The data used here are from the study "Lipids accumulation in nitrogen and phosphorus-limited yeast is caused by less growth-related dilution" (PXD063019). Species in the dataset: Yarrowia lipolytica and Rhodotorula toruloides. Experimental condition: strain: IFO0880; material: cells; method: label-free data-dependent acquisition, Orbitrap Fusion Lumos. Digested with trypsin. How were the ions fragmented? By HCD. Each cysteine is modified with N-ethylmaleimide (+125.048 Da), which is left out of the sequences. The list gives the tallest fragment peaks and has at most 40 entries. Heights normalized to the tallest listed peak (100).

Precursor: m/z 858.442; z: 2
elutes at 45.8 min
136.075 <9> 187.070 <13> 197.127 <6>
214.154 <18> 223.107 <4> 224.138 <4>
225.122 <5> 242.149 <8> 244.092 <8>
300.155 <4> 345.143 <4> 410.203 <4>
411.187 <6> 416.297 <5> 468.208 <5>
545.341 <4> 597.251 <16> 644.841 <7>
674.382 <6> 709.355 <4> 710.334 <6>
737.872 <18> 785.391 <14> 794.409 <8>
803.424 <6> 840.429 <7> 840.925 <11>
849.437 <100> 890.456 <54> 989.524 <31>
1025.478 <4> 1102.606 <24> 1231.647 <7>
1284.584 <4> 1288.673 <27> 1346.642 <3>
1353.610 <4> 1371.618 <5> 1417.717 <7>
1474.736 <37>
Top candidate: QLGEGELVSEEELRK (firm)
Chemical formula: C72H122N20O28
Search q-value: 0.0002
Precursor neutral mass: 1714.869 Da
Order taken from the database: L13-R14
Fragment assignments: 187.070 (int(GE)), 214.154 (a2), 224.138 (b2-H2O), 225.122 (b2-NH3), 242.149 (b2), 244.092 (int(GEG)), 300.155 (int(LGE)), 410.203 (b4-H2O), 411.187 (b4-NH3), 416.297 (y3), 468.208 (b5-NH3), 545.341 (y4), 597.251 (b6-NH3), 644.841 (y11^2+), 674.382 (y5), 709.355 (y12^2+), 710.334 (b7-NH3), 737.872 (y13^2+), 785.391 (b14^2+), 794.409 (y14^2+), 803.424 (y6), 849.437 (precursor-H2O^2+), 890.456 (y7), 989.524 (y8), 1025.478 (b10-NH3), 1102.606 (y9), 1231.647 (y10), 1288.673 (y11), 1417.717 (y12), 1474.736 (y13)